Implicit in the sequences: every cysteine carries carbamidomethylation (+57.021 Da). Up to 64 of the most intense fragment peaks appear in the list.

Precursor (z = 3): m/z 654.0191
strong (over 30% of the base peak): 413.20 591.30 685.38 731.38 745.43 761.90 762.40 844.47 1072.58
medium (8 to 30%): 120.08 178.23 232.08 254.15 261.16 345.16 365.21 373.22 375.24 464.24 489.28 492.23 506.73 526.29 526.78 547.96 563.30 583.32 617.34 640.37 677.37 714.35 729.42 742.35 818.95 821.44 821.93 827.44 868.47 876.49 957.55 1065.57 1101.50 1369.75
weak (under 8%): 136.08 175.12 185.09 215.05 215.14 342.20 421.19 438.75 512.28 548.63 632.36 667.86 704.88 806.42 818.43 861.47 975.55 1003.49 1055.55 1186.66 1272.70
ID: ACLFVPSIDLLNQNSLR
How sure: 99%
Next best: nothing close
Mods: only the fixed ones
Elemental formula: C86H142N24O26S
Theoretical neutral mass: 1959.0248 Da
Precursor mass error: +5.4 ppm
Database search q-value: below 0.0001
Residues whose order the peaks leave open: A1-C2, S7-I8, S15-L16
Peak assignments:
* 120.08 = imm(F)
* 175.12 = y1
* 185.09 = internal-PS
* 232.08 = b2
* 261.16 = internal-LF
* 342.20 = internal-IDL
* 345.16 = b3
* 375.24 = y3
* 413.20 = internal-PSID
* 421.19 = internal-CLF
* 464.24 = a4
* 489.28 = y4
* 492.23 = b4
* 526.29 = internal-PSIDL
* 563.30 = a5
* 591.30 = b5
* 617.34 = y5
* 685.38 = y12++
* 714.35 = y6-NH3
* 731.38 = y6
* 827.44 = y7-NH3
* 844.47 = y7
* 957.55 = y8
* 1003.49 = b9
* 1055.55 = y9-NH3
* 1072.58 = y9
* 1272.70 = y11
* 1369.75 = y12

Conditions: The peptides come from proteins digested with trypsin. Fragmentation: HCD; instrument: Orbitrap Fusion Lumos.